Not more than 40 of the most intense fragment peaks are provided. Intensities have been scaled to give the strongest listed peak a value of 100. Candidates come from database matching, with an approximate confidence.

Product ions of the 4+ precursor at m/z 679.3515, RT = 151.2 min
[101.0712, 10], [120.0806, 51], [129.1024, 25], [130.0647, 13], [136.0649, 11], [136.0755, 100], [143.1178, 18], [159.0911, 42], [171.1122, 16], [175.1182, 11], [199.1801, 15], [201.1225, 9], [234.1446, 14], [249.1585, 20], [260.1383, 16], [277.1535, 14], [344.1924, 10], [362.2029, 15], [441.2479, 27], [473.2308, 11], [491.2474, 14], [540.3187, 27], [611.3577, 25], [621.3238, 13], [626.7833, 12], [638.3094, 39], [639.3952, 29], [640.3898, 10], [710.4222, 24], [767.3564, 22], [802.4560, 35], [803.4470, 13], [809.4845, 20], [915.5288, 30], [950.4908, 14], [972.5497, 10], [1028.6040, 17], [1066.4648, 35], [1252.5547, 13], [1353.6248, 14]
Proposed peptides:
- VAPPFVVVYLIYTWGNQEFEQSK | 0.99
Theoretical neutral mass: 2713.3792 Da; Mass error: -0.8 ppm; Intensity explained: 73%; Protein match: Cytochrome b-c1 complex subunit 8 (Uqcrq, Q9CQ69); Location: 49-71; Taxon: Mus musculus; Observed mass: 2713.377 Da; Stretches of unproven order: V1-A2, P3-V6, L10-Y12, G15-Q17, S22-K23
Peaks accounted for: imm(Q) = 101.0712; imm(F) = 120.0806; y1-H2O = 129.1024; imm(Y) = 136.0755; a2 = 143.1178; imm(W) = 159.0911; b2 = 171.1122; y2 = 234.1446; YL-CO internal = 249.1585; YL internal = 277.1535; y3-H2O = 344.1924; y3 = 362.2029; PPFV internal = 441.2479; y4-H2O = 473.2308; y4 = 491.2474; PPFVV internal = 540.3187; b6 = 611.3577; y10^2 = 626.7833; y5 = 638.3094; b7 = 710.4222; y6 = 767.3564; b8 = 809.4845; b9 = 972.5497; y9 = 1066.4648; y10 = 1252.5547; y11 = 1353.6248

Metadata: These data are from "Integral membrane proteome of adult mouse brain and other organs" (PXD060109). Organism of origin: Mus musculus. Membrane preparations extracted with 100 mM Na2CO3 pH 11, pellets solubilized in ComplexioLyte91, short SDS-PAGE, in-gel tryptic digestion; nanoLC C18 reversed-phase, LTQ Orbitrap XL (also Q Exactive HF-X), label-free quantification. Recorded for this sample: genotype: wild type; material: spleen; extract: integral membrane fraction (carbonate-extracted); time: adult. The proteins had been digested by trypsin.